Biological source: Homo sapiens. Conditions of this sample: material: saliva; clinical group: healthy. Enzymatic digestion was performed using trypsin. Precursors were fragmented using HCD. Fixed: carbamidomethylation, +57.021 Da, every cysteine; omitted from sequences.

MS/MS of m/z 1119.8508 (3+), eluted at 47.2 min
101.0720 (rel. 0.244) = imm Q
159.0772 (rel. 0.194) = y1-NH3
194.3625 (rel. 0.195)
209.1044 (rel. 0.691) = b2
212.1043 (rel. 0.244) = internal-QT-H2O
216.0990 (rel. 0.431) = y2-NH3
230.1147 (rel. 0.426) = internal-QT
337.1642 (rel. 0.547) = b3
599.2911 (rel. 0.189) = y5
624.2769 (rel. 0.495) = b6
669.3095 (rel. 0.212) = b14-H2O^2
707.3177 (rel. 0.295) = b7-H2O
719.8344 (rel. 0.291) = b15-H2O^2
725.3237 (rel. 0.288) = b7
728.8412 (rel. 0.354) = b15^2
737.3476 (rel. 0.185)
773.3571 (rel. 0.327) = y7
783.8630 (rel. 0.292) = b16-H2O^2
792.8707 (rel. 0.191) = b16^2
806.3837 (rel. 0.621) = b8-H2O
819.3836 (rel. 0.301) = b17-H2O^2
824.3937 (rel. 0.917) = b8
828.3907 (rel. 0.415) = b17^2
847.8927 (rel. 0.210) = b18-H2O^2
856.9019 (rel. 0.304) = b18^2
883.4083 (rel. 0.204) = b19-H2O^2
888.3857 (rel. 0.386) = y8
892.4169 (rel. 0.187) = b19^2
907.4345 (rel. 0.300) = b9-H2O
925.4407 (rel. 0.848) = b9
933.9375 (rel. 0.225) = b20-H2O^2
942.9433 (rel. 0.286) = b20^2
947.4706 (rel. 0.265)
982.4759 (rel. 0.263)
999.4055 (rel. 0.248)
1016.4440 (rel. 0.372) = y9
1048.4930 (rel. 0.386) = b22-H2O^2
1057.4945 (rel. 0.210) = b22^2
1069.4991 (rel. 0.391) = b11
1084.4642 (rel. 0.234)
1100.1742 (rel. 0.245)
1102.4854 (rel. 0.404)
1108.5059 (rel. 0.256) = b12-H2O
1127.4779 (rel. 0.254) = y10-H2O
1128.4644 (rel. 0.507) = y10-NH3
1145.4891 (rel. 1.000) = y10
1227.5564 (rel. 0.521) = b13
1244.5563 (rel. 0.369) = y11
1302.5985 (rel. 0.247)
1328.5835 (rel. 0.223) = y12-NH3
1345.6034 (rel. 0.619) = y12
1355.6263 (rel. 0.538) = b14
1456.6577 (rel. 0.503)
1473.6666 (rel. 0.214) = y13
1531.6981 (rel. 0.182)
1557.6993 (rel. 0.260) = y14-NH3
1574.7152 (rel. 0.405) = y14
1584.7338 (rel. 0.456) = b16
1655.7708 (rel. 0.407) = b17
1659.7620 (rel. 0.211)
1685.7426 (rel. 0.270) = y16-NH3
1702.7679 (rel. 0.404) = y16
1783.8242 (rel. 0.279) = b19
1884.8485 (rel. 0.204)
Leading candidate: AHQTGETVTGSGTQTQAGATQTVEQDSSHQTGR[+0.9840]
How sure: good, 90%
Runners-up: AHQTGETVTGSGTQTQAGATQTVEQDSSHQ[+0.9840]TGR [speculative, 10%]
Modified residues: citrullination on R33; Formula: C132H213N45O58; Calculated monoisotopic mass: 3356.5101 Da; Bond coverage: 22 of 32; Protein match: Cornulin (CRNN, Q9UBG3); Location: 220-252; Species: Homo sapiens; Neutral mass: 3356.531 Da; Order not fixed by the main ion series: A1-H2, T4-E6, G10-S11, G12-T13, H29-R33